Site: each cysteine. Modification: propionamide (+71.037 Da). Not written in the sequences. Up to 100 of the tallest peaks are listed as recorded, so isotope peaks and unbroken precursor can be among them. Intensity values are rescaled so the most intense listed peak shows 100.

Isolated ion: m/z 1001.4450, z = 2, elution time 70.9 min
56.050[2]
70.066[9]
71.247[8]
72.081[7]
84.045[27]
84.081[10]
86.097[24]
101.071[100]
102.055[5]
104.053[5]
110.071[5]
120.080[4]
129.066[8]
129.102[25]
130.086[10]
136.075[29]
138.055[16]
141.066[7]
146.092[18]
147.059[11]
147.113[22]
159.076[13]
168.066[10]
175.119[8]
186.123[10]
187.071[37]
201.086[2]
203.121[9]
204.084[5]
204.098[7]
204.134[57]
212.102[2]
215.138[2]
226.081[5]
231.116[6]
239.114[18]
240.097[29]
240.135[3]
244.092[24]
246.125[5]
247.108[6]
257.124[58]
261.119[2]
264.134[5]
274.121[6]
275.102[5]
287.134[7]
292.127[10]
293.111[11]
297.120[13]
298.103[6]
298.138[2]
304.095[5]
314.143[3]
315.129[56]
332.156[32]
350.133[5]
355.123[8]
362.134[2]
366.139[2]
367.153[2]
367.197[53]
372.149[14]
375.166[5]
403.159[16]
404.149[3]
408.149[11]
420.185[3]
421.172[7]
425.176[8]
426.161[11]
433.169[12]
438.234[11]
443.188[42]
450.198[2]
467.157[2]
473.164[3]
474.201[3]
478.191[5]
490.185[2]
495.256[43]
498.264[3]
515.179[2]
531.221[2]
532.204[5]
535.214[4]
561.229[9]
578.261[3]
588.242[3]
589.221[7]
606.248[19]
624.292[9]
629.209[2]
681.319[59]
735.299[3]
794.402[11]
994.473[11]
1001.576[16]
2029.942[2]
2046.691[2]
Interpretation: ADQQYECVAEIGEGAYGK
Match probability: 0.99
PTMs: only the fixed ones
Monoisotopic mass: 2000.8786 Da
Precursor error: -1.6 ppm
Intensity explained: 73%
Organism: Homo sapiens
Observed mass: 2000.875 Da
Residues the ladder does not order: A1-D2, C7-V8, A9-E10
Peak identities:
| m/z | ion |
|---|---|
| 72.081 | imm(V) |
| 84.045 | imm(E-H2O) |
| 84.081 | imm(K-NH3) |
| 86.097 | imm(L/I) |
| 101.071 | imm(Q) |
| 102.055 | imm(E) |
| 129.066 | internal GA |
| 129.102 | y1-H2O |
| 130.086 | y1-NH3 |
| 136.075 | imm(Y) |
| 147.113 | y1 |
| 159.076 | a2 |
| 186.123 | y2-H2O |
| 187.071 | b2 |
| 201.086 | internal AE |
| 204.134 | y2 |
| 244.092 | internal DQ |
| 246.125 | internal CV-CO |
| 257.124 | internal QQ |
| 264.134 | internal QY-CO |
| 274.121 | internal CV |
| 275.102 | internal YE-H2O |
| 287.134 | a3 |
| 292.127 | internal QY |
| 293.111 | internal YE |
| 297.120 | b3-H2O |
| 298.103 | b3-NH3 |
| 304.095 | internal EC |
| 315.129 | b3 |
| 367.197 | y3 |
| 372.149 | internal DQQ |
| 403.159 | internal QYE-H2O |
| 420.185 | internal QQY |
| 421.172 | internal QYE |
| 425.176 | b4-H2O |
| 426.161 | b4-NH3 |
| 438.234 | y4 |
| 443.188 | b4 |
| 467.157 | internal YEC |
| 474.201 | internal ECVA |
| 495.256 | y5 |
| 535.214 | internal DQQY |
| 588.242 | b5-H2O |
| 589.221 | b5-NH3 |
| 606.248 | b5 |
| 624.292 | y6 |
| 681.319 | y7 |
| 735.299 | b6 |
| 794.402 | y8 |
| 994.473 | y10 |

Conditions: This one is from Homo sapiens. SH-SY5Y pellets lysed in urea/thiourea/C7BzO, reduced (TCEP), acrylamide-alkylated, trypsin digested, C18 cleaned; pooled digest reacted with tyrosinase (borate, ascorbate, hydroxylamine, 30 °C 4 h), 3 kDa filtered; nanoLC C18 140 min, Q Exactive Plus DDA top12. The proteins underwent trypsin digestion.